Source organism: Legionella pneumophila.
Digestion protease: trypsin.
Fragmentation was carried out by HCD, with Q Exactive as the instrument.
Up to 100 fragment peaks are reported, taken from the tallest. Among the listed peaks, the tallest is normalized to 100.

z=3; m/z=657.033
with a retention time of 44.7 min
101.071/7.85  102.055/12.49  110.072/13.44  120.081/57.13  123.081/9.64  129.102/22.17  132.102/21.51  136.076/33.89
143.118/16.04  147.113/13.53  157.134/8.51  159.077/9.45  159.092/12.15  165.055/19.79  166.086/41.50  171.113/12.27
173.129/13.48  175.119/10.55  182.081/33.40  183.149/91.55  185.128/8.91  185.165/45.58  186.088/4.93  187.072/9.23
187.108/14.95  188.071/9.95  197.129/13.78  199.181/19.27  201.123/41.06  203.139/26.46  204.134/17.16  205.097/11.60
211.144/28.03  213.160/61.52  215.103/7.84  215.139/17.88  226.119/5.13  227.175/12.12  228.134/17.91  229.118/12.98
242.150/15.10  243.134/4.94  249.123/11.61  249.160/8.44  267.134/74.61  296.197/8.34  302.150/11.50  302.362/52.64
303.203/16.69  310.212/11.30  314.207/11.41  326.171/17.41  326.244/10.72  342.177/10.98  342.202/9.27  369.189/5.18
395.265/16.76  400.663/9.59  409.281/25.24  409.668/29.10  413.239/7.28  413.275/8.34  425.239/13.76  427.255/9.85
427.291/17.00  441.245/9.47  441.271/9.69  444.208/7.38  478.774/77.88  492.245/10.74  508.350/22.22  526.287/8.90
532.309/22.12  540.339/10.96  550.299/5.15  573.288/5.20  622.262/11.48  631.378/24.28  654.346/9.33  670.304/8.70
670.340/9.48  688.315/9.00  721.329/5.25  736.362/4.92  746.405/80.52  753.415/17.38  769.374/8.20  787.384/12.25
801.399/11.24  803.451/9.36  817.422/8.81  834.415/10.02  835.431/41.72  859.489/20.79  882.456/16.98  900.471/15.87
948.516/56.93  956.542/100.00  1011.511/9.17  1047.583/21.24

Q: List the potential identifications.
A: VLIDVSDTGIPIDVTQVGK (0.99)

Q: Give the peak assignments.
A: 101.07 imm Q, 129.10 y1-18, 147.11 y1, 185.17 a2, 187.11 y2-17, 204.13 y2, 213.16 b2, 303.20 y3, 326.17 PID internal, 326.24 b3, 342.20 LID internal, 413.28 a4, 425.24 PIDV internal, 441.27 b4, 444.21 DVTQ internal, 478.77 y9(2+), 526.29 PIDVT internal, 532.31 y5, 540.34 b5, 631.38 y6, 654.35 PIDVTQ internal, 746.41 y7, 859.49 y8, 882.46 b9-18, 900.47 b9, 956.54 y9